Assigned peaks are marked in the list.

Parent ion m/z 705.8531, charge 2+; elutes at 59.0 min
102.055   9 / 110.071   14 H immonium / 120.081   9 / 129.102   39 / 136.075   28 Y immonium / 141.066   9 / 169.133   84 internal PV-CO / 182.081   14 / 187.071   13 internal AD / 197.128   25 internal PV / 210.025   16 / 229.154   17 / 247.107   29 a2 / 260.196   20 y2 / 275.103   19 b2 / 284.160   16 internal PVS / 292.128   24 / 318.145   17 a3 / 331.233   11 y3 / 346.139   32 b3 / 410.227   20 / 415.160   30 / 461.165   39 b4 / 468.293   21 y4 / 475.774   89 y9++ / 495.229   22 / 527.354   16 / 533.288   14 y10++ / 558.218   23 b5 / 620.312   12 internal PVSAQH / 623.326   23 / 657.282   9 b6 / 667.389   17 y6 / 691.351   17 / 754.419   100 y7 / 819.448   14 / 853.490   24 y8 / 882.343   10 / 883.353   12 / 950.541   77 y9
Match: (-17.03)-QYADPVSAQHAKL (0.99)
Mods: cyclisation to pyroglutamate on the N-terminus
Elemental formula: C63H95N17O20
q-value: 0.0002
From protein: Polypyrimidine tract-binding protein 1 (PTBP1, P26599)
Position in protein: 227-239
Precursor neutral mass: 1409.692 Da
Residues whose order the peaks leave open: Q1-Y2, A8-Q9, K12-L13

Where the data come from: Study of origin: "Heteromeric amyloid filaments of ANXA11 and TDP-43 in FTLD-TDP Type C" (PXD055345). The material is from Homo sapiens. Conditions of this sample: material: prefrontal cortex, sarkosyl-insoluble filament extract; clinical group: FTLD-TDP type C; extract: sarkosyl-insoluble, chymotrypsin digest; fraction: 2. Enzyme: chymotrypsin. The instrument was Q Exactive Plus, and the fragmentation method was HCD.